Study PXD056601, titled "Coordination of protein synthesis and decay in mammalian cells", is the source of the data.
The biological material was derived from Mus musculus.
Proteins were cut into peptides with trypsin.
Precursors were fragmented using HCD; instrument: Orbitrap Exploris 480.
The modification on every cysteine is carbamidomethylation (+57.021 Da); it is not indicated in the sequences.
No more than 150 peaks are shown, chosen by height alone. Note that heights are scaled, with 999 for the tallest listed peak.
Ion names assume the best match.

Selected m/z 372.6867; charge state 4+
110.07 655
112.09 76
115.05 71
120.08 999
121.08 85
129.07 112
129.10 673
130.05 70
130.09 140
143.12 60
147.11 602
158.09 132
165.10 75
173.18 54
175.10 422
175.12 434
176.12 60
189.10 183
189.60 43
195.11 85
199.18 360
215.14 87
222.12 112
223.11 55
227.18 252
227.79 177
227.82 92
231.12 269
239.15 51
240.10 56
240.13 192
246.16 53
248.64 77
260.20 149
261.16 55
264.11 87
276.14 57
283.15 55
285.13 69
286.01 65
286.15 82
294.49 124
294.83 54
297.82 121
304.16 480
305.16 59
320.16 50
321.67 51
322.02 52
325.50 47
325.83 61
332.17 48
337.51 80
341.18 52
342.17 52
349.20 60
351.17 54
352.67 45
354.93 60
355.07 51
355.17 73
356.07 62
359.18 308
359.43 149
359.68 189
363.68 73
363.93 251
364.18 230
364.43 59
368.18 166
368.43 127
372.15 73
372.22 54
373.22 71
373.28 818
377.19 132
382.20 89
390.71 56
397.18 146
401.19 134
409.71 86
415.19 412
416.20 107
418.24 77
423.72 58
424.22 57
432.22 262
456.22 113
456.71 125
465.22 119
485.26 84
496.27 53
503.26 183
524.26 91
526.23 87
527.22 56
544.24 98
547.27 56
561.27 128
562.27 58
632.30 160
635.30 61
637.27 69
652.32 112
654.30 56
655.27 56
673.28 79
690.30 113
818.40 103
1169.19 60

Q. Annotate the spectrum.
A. 175.12 -> y1; 304.16 -> y2; 432.22 -> y3; 561.27 -> y4; 690.30 -> y5; 818.40 -> y6; 409.71 -> y6^2; 547.27 -> y8^2; 158.09 -> y1-17; 286.15 -> y2-18; 415.19 -> y3-17; 544.24 -> y4-17; 673.28 -> y5-17; 401.19 -> y6-17^2; 465.22 -> y7-17^2; 240.13 -> b2-18; 377.19 -> b3-18; 189.10 -> b3-18^2; 524.26 -> b4-18; 652.32 -> b5-18; 390.71 -> b6-18^2; 368.18 -> prec-18^4; 368.43 -> prec-17^4; 110.07 -> immonium H; 112.09 -> immonium R-17; 120.08 -> immonium F; 121.08 -> immonium F 13C; 189.60 -> b3-18^2 13C; 305.16 -> y2 13C; 416.20 -> y3-17 13C; 562.27 -> y4 13C

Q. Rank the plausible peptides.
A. EKHFQKEEQER
Estimated confidence: 0.99

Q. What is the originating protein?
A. MAP7 domain-containing protein 1 (Map7d1, A2AJI0), residues 701 to 711 (other genes whose proteins hold it: 1).

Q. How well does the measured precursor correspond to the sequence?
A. The error is +0.8 ppm relative to the theoretical m/z of 372.6864.